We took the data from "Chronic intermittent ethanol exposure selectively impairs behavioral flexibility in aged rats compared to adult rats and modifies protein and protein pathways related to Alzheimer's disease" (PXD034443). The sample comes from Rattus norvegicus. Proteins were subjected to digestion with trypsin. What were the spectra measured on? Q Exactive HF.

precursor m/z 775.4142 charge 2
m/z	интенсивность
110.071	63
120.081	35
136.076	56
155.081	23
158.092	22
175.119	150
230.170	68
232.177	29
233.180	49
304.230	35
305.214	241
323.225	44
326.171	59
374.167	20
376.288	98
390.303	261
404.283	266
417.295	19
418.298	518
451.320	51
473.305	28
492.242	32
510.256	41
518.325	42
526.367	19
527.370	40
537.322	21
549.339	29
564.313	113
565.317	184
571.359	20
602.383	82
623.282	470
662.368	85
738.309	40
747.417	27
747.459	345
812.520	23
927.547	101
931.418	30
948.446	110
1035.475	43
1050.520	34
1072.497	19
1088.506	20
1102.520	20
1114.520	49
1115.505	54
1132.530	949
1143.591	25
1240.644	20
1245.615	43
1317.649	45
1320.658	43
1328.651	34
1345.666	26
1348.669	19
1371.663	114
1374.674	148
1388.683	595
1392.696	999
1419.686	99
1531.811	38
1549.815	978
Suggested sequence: (tmtpro)-LPSPLDMTSER
Estimated confidence: high
Competing matches: none
Theoretical neutral mass: 1548.8142 Da | Precursor error: -0.2 ppm | Share of listed intensity explained: 51% | Backbone bonds with an ion: 7 of 10 | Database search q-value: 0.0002 | Precursor neutral mass: 1548.814 Da
Explained peaks:
y1	175.119
y4	492.242
y5	623.282
y6	738.309
y8	948.446
y9	1035.475
y10	1132.530
b1	418.298
b3	602.383
b5	812.520
b6	927.547
y1-NH3	158.092
y3-NH3	374.167
y8-NH3	931.418
y10-H2O	1114.520
y10-NH3	1115.505
a1	390.303
precursor	1549.815
internal PLD	326.171
internal PSPLD	510.256
cleaved tag	305.214